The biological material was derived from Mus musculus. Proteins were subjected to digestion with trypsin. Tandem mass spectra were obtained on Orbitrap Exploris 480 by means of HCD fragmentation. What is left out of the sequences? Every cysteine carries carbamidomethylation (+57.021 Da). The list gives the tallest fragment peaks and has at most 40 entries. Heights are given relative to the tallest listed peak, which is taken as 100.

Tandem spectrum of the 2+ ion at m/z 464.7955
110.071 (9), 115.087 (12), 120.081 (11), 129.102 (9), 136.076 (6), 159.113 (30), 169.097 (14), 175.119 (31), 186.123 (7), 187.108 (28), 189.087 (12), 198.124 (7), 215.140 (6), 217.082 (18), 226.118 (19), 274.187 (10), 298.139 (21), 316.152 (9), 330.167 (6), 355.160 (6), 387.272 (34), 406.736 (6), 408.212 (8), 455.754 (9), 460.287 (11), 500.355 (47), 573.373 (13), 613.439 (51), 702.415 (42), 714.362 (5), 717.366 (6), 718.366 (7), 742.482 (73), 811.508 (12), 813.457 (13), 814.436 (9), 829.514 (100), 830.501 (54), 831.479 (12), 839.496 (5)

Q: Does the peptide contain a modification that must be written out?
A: None to report.

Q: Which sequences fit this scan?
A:
- VSELILVR [0.99]

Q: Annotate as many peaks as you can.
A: 159.113 (a2), 169.097 (b2-H2O), 175.119 (y1), 187.108 (b2), 189.087 (int(SE-CO)), 217.082 (int(SE)), 274.187 (y2), 298.139 (b3-H2O), 316.152 (b3), 330.167 (int(SEL)), 387.272 (y3), 500.355 (y4), 613.439 (y5), 742.482 (y6), 811.508 (y7-H2O), 829.514 (y7)

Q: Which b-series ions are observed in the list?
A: b2 and b3.

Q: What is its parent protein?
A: Platelet-derived growth factor receptor beta (Pdgfrb, P05622), residues 377 to 384.